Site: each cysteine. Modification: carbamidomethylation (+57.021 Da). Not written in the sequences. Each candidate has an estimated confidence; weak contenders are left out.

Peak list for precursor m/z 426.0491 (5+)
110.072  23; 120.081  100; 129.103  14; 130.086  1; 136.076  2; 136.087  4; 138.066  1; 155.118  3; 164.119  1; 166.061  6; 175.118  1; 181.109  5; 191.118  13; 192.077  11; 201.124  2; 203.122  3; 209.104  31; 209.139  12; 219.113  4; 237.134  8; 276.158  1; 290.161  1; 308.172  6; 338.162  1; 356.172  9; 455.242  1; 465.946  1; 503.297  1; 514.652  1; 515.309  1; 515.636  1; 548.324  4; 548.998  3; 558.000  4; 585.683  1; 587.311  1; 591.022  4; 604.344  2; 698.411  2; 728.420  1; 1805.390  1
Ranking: {"FAHVMKLRQAALRTAREK": "90%"}
Monoisotopic mass: 2125.2055 Da; Error: +1.7 ppm; Intensity explained: 83%; Organism: Homo sapiens; Precursor neutral mass: 2125.209 Da; Residues the ladder does not order: F1-A2, M5-R13, A15-R16, E17-K18
Peak labels: Imm-H (110.072) | Imm-F (120.081) | y1-H2O+ (129.103) | y1-NH3+ (130.086) | int(AH-CO) (181.109) | a2+ (191.118) | int(AH) (209.104) | int(HV-CO) (209.139) | b2+ (219.113) | int(HV) (237.134) | y2+ (276.158) | int(AHV) (308.172) | b3-H2O+ (338.162) | b3+ (356.172) | b4+ (455.242) | y4+ (503.297) | y14+++ (558.000) | y5-NH3+ (587.311) | y15+++ (591.022) | y5+ (604.344) | y12-NH3++ (698.411)

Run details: The sample under study is from Homo sapiens. The enzyme used for digestion was trypsin. Fragmentation technique: HCD.